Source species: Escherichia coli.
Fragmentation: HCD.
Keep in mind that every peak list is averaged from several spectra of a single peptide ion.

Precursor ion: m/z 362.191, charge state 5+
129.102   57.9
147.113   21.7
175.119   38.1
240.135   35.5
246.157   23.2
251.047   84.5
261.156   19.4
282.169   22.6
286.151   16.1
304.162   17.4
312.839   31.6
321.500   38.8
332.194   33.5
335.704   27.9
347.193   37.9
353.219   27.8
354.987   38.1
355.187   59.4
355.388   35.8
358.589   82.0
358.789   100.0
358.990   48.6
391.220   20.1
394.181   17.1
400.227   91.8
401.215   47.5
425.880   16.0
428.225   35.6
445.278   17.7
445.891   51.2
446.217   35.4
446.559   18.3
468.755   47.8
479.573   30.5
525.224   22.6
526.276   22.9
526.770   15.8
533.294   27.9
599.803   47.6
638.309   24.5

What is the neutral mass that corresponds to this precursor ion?
Applying (m/z − 1.00728) × 5 yields 1805.919 Da.

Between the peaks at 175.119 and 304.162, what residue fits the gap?
The two peaks differ by 129.043; this matches glutamate (E), residue mass 129.043.

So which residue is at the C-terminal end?
Arginine (R)

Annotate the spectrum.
[(175.119, "y(1)"), (304.162, "y(2)"), (401.215, "y(3)"), (335.704, "y(5)^2"), (400.227, "y(6)^2"), (468.755, "y(7)^2"), (312.839, "y(7)^3"), (599.803, "y(9)^2"), (445.891, "y(10)^3"), (479.573, "y(11)^3"), (286.151, "y(2)-H2O"), (391.220, "y(6)-H2O^2"), (240.135, "b(2)-H2O"), (353.219, "b(3)-H2O"), (358.589, "p-H2O^5"), (358.789, "p-NH3^5"), (358.990, "p-NH3^5 M+1"), (446.217, "y(10)^3 M+1"), (446.559, "y(10)^3 M+2")]

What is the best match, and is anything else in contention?
EKITHFDHERIPER
Reliability: 99%
Could also be: -

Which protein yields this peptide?
Catalase HPII (katE, P21179), residues 112 to 125.

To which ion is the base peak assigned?
Peak m/z 358.789 -> p-NH3^5: the whole peptide after loss of ammonia.